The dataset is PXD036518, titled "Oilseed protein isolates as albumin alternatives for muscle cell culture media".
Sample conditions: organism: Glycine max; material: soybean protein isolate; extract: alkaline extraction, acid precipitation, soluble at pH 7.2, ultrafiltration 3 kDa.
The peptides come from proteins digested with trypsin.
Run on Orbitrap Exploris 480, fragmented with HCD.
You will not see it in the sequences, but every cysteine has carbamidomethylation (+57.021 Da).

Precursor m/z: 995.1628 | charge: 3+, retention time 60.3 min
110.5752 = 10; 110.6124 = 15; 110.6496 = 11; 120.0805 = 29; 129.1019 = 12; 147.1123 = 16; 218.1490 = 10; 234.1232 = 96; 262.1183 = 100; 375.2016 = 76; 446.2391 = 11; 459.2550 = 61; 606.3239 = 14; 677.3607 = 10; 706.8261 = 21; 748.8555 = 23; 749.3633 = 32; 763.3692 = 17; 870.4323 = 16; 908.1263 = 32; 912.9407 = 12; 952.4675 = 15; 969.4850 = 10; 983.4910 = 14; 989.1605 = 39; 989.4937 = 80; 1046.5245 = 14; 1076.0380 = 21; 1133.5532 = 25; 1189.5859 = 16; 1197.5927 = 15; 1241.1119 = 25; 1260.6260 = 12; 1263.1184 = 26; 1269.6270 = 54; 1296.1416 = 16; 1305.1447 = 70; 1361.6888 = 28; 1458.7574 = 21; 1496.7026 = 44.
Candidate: NFLAGSKDNVISQIPSQVQELAFPGSAK + a calcium ion in place of two protons (+37.947 Da) (site open) [90%]
Annotation:
147.1123,y1
218.1490,y2
459.2550,y5
606.3239,y6
677.3607,y7
1496.7026,y14
748.8555,y14 2+
912.9407,y17 2+
969.4850,y18 2+
1076.0380,y20 2+
1133.5532,y21 2+
1197.5927,y22 2+
1241.1119,y23 2+
1269.6270,y24 2+
1305.1447,y25 2+
870.4323,y25 3+
1361.6888,y26 2+
908.1263,y26 3+
262.1183,b2
375.2016,b3
446.2391,b4
1046.5245,b10
1189.5859,b22 2+
1263.1184,b23 2+
129.1019,y1-H2O
1260.6260,y24-H2O 2+
1296.1416,y25-H2O 2+
234.1232,a2
989.1605,precursor-H2O 3+
989.4937,precursor-NH3 3+
120.0805,F immonium
749.3633,y14 2+ M+1